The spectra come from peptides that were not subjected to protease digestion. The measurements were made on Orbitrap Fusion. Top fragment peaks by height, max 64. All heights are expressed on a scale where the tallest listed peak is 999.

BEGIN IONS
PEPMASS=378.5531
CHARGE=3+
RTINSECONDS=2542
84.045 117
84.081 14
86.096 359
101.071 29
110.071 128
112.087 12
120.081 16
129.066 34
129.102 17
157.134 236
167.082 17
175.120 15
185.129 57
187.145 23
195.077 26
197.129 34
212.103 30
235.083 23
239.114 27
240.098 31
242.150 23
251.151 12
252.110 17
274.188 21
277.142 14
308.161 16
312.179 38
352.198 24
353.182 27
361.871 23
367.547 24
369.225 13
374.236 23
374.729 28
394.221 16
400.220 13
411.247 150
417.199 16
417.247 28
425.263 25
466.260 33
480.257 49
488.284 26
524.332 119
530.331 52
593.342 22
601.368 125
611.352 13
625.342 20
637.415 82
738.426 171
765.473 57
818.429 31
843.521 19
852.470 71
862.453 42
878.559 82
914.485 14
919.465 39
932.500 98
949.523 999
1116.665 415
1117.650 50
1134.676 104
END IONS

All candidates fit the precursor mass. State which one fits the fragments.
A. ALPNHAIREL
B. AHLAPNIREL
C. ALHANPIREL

A; ALPNHAIREL.

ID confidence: 99%
Fragment matches: 84.05 [immonium E-18]; 86.10 [immonium L/I]; 110.07 [immonium H]; 112.09 [immonium R-17]; 157.13 [a2]; 185.13 [b2]; 212.10 [int PN]; 252.11 [int NH]; 400.22 [y3-17]; 417.25 [y3]; 466.26 [y8-18(2+)]; 530.33 [y4]; 601.37 [y5]; 738.43 [y6]; 852.47 [y7]; 932.50 [y8-17]; 949.52 [y8]